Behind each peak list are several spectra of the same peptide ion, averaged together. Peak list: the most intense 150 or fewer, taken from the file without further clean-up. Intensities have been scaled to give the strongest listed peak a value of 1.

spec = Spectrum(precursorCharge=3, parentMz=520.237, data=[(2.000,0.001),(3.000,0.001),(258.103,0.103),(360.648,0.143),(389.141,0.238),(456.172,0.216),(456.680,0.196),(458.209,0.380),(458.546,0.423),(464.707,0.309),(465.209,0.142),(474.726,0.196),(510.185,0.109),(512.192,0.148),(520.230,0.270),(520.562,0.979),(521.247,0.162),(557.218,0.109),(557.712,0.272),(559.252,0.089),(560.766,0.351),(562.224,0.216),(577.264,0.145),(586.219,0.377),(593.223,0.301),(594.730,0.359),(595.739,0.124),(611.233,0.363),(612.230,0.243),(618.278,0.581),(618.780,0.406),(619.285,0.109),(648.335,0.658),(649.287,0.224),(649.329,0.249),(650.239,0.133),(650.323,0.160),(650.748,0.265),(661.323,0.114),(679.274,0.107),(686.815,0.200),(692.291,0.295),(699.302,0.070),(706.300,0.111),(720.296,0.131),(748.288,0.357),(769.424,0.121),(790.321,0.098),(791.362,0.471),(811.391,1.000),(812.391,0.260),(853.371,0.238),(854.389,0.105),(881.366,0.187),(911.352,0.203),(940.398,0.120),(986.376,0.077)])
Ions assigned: 648.335 (y5); 811.391 (y6); 474.726 (y7^2); 560.766 (y9^2); 618.278 (y10^2); 686.815 (y11^2); 458.209 (y11^3); 510.185 (b5); 611.233 (b6); 748.288 (b7); 911.352 (b8); 456.172 (b8^2); 586.219 (b10^2); 650.239 (b11^2); 593.223 (b6-18); 720.296 (a7); 520.230 (parent^3); 258.103 (internal-EQ); 389.141 (internal-MEQ); 456.680 (b8^2 M+1); 458.546 (y11^3 M+1); 612.230 (b6 M+1); 618.780 (y10^2 M+1); 619.285 (y10^2 M+2); 649.329 (y5 M+1); 650.323 (y5 M+2); 812.391 (y6 M+1)
Top candidate: DAHDATHYMEQIK
Posterior probability: 0.99
Chemical formula: C66H99N19O23S; Monoisotopic mass: 1557.6882 Da

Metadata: Sample: Zea mays. Fragmentation mode: CID.